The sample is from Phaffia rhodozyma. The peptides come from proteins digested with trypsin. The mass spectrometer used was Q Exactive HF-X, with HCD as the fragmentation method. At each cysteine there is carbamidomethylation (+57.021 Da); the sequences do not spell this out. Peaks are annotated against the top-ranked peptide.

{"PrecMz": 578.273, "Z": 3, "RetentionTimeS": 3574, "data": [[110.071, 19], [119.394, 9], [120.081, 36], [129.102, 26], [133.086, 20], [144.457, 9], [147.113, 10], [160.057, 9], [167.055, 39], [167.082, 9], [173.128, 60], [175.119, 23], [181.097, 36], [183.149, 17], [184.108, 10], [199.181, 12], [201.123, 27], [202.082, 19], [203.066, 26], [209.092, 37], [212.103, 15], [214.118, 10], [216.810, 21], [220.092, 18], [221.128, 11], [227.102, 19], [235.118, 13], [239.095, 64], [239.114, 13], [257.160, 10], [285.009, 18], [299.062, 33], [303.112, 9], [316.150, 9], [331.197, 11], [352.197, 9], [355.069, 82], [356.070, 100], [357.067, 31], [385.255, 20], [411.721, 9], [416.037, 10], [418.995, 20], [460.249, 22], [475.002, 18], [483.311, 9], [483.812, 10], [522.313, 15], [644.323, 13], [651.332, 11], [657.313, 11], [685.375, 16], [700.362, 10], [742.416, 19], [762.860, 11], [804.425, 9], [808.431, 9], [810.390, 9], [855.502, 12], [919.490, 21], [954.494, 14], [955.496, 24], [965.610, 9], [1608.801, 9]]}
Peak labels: 175.119 y1, 385.255 y3, 522.313 y4, 685.375 y5, 411.721 y6++, 919.490 y7, 460.249 y7++, 657.313 y10++, 762.860 y12++, 209.092 b2, 181.097 a2, 110.071 immonium H, 120.081 immonium F
Candidate sequences:
* (-17.03)-QPPNCSFPHYHPLR (0.99)
Mods: cyclisation to pyroglutamate on the N-terminus | Intensity explained: 21% | Bond coverage: 8 of 13 | Protein's organism: Phaffia rhodozyma | Measured neutral mass: 1731.797 Da